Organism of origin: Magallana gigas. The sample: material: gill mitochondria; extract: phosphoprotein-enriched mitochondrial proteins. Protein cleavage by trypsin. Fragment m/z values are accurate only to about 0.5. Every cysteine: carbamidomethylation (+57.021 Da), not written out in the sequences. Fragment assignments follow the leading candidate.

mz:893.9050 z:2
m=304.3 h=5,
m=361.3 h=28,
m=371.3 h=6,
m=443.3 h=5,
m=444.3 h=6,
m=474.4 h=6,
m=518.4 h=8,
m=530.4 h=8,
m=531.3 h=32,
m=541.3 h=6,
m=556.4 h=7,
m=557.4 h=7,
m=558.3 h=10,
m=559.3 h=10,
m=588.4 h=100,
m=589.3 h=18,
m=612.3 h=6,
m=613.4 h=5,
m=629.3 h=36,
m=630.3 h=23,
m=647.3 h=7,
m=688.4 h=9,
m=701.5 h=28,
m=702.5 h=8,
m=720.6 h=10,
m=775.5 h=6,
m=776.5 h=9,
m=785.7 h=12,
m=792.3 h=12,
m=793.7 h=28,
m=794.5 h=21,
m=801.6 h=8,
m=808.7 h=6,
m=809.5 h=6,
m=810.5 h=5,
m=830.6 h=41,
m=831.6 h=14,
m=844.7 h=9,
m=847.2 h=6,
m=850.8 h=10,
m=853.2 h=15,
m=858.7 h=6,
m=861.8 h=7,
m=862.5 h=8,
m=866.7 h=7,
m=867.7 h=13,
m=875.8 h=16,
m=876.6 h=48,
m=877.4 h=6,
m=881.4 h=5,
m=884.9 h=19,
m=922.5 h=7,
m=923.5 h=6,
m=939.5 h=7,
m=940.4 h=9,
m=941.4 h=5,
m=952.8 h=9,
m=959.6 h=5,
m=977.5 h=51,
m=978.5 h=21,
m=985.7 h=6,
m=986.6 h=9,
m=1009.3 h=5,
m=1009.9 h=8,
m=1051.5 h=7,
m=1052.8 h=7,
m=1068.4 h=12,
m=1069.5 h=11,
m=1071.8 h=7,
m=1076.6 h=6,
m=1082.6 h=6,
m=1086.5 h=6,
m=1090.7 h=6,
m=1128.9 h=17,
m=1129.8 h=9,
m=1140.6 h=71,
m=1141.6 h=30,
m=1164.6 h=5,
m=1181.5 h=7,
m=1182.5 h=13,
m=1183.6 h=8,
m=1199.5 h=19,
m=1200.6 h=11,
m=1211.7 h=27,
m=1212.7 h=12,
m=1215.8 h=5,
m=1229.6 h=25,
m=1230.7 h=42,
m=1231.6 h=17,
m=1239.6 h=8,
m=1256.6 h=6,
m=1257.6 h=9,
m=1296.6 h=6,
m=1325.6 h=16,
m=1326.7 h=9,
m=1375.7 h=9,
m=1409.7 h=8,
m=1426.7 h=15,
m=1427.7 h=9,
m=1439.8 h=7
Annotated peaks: {"304.3": "y2 +ER", "361.3": "y3 +G", "474.4": "y4 +L", "531.3": "y5 +G", "588.4": "y6 +G", "701.5": "y7 +L", "830.6": "y8 +E", "977.5": "y9 +M(ox)", "1140.6": "y10 +Y", "1211.7": "y11 +A", "1325.6": "y12 +N", "1439.8": "y13 +N", "720.6": "y13(2+)", "647.3": "b6", "1086.5": "b9 +YM(ox)E", "1199.5": "b10 +L", "1256.6": "b11 +G", "1426.7": "b13 +GL", "444.3": "b4-H2O", "558.3": "b5-H2O", "559.3": "b5-NH3", "629.3": "b6-H2O", "792.3": "b7-H2O", "939.5": "b8-H2O", "940.4": "b8-NH3", "1068.4": "b9-H2O", "1181.5": "b10-H2O", "1182.5": "b10-NH3", "1239.6": "b11-NH3", "1296.6": "b12-NH3", "1409.7": "b13-NH3", "884.9": "p-H2O(2+)", "589.3": "y6+i", "702.5": "y7+i", "831.6": "y8+i", "941.4": "b8-NH3+i", "978.5": "y9+i", "1141.6": "y10+i", "1183.6": "b10-NH3+i", "1200.6": "b10+i", "1212.7": "y11+i", "1326.7": "y12+i", "1427.7": "b13+i"}
Ranking:
  EAFNNAYM(ox)ELGGLGER: secure
Modified residues: oxidation on M8; Calculated monoisotopic mass: 1785.7992 Da; Error: -2.1 ppm; Explained intensity: 57%; Backbone bonds with an ion: 12 of 15; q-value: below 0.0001; Precursor neutral mass: 1785.795 Da; Order not shown by the fragments: E1-F3, E15-R16